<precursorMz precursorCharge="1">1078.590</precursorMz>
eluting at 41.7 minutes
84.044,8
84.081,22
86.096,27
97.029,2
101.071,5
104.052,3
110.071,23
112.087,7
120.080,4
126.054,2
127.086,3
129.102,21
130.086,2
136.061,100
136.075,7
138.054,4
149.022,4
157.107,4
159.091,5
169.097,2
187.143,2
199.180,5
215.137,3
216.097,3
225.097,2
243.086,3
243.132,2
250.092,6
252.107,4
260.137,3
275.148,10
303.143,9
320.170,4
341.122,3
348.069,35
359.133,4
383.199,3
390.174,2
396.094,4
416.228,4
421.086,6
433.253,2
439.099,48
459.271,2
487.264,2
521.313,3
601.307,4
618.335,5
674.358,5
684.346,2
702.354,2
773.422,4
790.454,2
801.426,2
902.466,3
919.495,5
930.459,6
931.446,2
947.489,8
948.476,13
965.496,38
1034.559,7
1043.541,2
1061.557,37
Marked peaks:
320.170  b2+
433.253  b3+
618.335  b5+
947.489  b8+
243.132  y2-H2O+
487.264  b4-NH3+
601.307  b5-NH3+
702.354  b6-NH3+
801.426  b7-NH3+
930.459  b8-NH3+
919.495  a8+
1061.557  prec-NH3+
84.044  E-H2O immonium
86.096  L/I immonium
112.087  R-NH3 immonium
136.075  Y immonium
Proposed peptides: {"RYIANTVEL": "near certain"}
Mods: none
Elemental formula: C48H79N13O15
Calculated monoisotopic mass: 1077.5819 Da
Share of listed intensity explained: 22%
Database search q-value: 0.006
Taxon: Homo sapiens
Precursor neutral mass: 1077.583 Da

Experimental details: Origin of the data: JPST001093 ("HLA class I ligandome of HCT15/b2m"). Sample organism: Homo sapiens. Immunopeptidomics study profiling the HLA class I ligandome (peptides presented by HLA class I) of the colorectal cancer cell line HCT15 carrying beta-2-microglobulin (HCT15/b2m). HLA class I complexes were immunoprecipitated with the W6/32 antibody and the eluted peptides analysed by LC-MS/MS; a single run is deposited. Data were acquired on peptides that had not been treated with a protease. The instrument used was Q Exactive.